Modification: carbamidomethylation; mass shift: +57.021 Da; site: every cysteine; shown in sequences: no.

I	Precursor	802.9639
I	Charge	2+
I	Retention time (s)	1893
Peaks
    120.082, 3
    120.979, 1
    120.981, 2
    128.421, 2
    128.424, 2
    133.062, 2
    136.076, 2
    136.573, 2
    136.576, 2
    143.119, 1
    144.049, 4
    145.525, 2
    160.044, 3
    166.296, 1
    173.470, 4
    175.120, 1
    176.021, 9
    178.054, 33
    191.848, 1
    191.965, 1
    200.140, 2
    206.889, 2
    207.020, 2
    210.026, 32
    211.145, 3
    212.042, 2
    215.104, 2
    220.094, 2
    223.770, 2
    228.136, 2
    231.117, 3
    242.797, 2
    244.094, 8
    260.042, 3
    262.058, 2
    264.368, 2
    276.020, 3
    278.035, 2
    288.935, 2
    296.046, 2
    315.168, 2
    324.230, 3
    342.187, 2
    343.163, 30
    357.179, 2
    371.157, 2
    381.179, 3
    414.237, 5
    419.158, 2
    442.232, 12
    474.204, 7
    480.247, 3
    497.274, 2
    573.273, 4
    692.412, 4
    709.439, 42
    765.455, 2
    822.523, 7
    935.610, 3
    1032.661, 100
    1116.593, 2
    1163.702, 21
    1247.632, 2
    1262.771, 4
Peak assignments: 175.120 = y(1); 709.439 = y(6); 822.523 = y(7); 935.610 = y(8); 1032.661 = y(9); 1163.702 = y(10); 1262.771 = y(11); 215.104 = b(2); 343.163 = b(3); 442.232 = b(4); 573.273 = b(5); 692.412 = y(6)-NH3; 315.168 = a(3); 414.237 = a(4); 200.140 = QV-CO internal; 211.145 = PL internal; 228.136 = QV internal; 231.117 = VM internal; 244.094 = DQ internal; 324.230 = PLL internal; 342.187 = MPL internal; 474.204 = DQVM internal
Proposed peptide: VDQVMPLLPPLVQR (prob. 99%)
Modifications: none
Molecular formula: C73H125N19O19S
Theoretical neutral mass: 1603.9120 Da
Precursor mass error: +0.8 ppm
Intensity explained: 63%
Bonds covered: 8 of 13
Source protein: Efflux pump membrane transporter BepE (acrB, Q1Q0X7)
Protein positions: 111-124

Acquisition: Species of origin: Candidatus Kuenenia stuttgartensis. Experimental condition: run type: fraction series; strain: CSTR1; material: cell extract; extract: size exclusion fraction F3 (0.5 mL); fraction: F3. Digestion was done with trypsin. Spectra were acquired by HCD fragmentation; the instrument was Orbitrap Fusion.